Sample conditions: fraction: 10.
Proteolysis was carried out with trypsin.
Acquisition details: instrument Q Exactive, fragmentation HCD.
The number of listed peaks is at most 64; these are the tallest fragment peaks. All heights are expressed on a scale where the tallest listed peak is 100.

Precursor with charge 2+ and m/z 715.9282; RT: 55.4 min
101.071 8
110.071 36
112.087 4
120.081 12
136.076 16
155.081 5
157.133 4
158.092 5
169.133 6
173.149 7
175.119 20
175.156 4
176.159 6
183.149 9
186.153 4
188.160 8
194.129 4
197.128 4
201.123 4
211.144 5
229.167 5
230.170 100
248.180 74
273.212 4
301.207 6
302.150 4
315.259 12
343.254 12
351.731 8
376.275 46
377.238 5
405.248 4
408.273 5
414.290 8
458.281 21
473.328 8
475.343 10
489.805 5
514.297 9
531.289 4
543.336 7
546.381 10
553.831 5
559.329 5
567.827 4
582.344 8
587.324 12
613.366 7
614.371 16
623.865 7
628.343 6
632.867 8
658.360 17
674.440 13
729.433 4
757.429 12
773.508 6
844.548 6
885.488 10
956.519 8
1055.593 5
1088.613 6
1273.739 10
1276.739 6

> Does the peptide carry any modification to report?
Yes. Reportable: a TMT 6/10/11-plex tag on the N-terminus and a TMT 6/10/11-plex tag on K9.

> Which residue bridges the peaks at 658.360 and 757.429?
Gap of 99.069 observed, consistent with residue mass 99.068 for valine (V).

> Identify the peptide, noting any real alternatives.
(tmt)-LDEAVQAVK(tmt), highly likely

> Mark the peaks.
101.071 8 imm Q
110.071 36 ?
112.087 4 ?
120.081 12 ?
136.076 16 ?
155.081 5 ?
157.133 4 ?
158.092 5 ?
169.133 6 ?
173.149 7 ?
175.119 20 ?
175.156 4 ?
176.159 6 ?
183.149 9 ?
186.153 4 ?
188.160 8 ?
194.129 4 ?
197.128 4 ?
201.123 4 ?
211.144 5 ?
229.167 5 ?
230.170 100 cleaved tag
248.180 74 ?
273.212 4 ?
301.207 6 ?
302.150 4 ?
315.259 12 a1
343.254 12 b1
351.731 8 ?
376.275 46 y1
377.238 5 ?
405.248 4 ?
408.273 5 ?
414.290 8 ?
458.281 21 b2
473.328 8 ?
475.343 10 y2
489.805 5 ?
514.297 9 ?
531.289 4 ?
543.336 7 ?
546.381 10 y3
553.831 5 ?
559.329 5 a3
567.827 4 ?
582.344 8 ?
587.324 12 b3
613.366 7 ?
614.371 16 ?
623.865 7 ?
628.343 6 ?
632.867 8 ?
658.360 17 b4
674.440 13 y4
729.433 4 a5
757.429 12 b5
773.508 6 y5
844.548 6 y6
885.488 10 b6
956.519 8 b7
1055.593 5 b8
1088.613 6 y8
1273.739 10 ?
1276.739 6 ?

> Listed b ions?
b1, b2, b3, b4, b5, b6, b7 and b8.

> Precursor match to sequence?
Theory gives m/z 715.9346; the error is then -8.9 ppm.

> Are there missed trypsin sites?
Missed cleavages: none.